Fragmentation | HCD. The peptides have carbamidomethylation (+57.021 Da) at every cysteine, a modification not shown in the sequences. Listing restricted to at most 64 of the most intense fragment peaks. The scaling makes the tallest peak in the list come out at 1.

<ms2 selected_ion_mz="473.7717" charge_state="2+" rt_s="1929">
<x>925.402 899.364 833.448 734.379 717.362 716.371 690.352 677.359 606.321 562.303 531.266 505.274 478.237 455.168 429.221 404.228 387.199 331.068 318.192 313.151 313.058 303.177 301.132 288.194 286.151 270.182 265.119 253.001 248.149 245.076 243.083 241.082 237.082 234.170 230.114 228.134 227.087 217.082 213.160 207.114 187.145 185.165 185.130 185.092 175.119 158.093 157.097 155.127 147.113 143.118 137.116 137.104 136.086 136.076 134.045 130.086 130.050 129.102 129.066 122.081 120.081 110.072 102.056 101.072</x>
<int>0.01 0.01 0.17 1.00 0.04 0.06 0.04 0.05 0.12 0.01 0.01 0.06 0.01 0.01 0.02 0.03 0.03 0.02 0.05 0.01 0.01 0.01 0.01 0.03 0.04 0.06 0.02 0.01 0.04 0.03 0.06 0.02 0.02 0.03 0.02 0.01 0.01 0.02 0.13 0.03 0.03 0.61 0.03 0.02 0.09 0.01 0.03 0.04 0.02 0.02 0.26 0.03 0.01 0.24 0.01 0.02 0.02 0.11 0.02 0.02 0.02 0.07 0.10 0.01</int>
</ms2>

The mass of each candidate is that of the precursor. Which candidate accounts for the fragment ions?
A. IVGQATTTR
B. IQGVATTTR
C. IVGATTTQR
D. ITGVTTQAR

Option C. Matched b and y ions: 6 for A, 2 for B, 10 for C and 2 for D.

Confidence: 99%
Annotated peaks:
y1	175.119
y2	303.177
y3	404.228
y4	505.274
y5	606.321
y6	677.359
y7	734.379
y8	833.448
b2	213.160
b3	270.182
y1-NH3	158.093
y2-NH3	286.151
y3-NH3	387.199
y7-H2O	716.371
a2	185.165
internal-GA	129.066
internal-VG-CO	129.102
internal-VG	157.097
internal-VGA	228.134
internal-TQ	230.114
immonium Q	101.072